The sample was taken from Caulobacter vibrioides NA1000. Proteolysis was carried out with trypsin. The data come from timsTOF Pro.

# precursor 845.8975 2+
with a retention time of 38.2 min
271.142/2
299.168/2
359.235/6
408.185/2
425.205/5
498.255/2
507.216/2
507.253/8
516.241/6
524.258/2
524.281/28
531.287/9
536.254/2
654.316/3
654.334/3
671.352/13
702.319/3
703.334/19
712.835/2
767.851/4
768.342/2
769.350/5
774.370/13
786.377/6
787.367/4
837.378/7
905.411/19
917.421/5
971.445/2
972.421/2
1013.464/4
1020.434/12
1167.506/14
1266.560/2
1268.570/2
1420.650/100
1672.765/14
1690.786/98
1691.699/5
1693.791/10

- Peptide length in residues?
  17 residues.

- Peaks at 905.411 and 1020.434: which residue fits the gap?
  The gap equals 115.023 and corresponds to aspartate (D), which has a residue mass of 115.027.

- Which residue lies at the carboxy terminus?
  That is arginine (R).

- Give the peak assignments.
  y3 +ALR = 359.235; y5 +GD = 531.287; y7 +GD = 703.334; y8 +A = 774.370; y9 +M = 905.411; y10 +D = 1020.434; y11 +F = 1167.506; y12 +V = 1266.560; y14 +PG = 1420.650; y15^2 +N = 767.851; b3 +VGN = 271.142; b6 +PGV = 524.281; b7 +F = 671.352; b8 +D = 786.377; b9 +M = 917.421; y14-17^2 = 702.319; b5-17 = 408.185; b6-17 = 507.253; b7-17 = 654.316; b8-17 = 769.350; parent-17^2 = 837.378; parent = 1690.786; internal PGVFD = 516.241

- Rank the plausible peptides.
  1. VGNPGVFDMAGDGDALR, confident

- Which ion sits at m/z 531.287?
  The signal at m/z 531.287 corresponds to y5, namely the last 5 residues (GDALR), charge 1+.

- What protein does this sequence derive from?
  Polysaccharide secretin protein hfsD (hfsD, A0A0H3C9A5), residues 139 to 155.

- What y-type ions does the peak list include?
  y3, y5, y7, y8, y9, y10, y11, y12, y14 and y15.

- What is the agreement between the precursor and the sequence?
  Since the calculated m/z is 845.8963, the error works out to +1.4 ppm.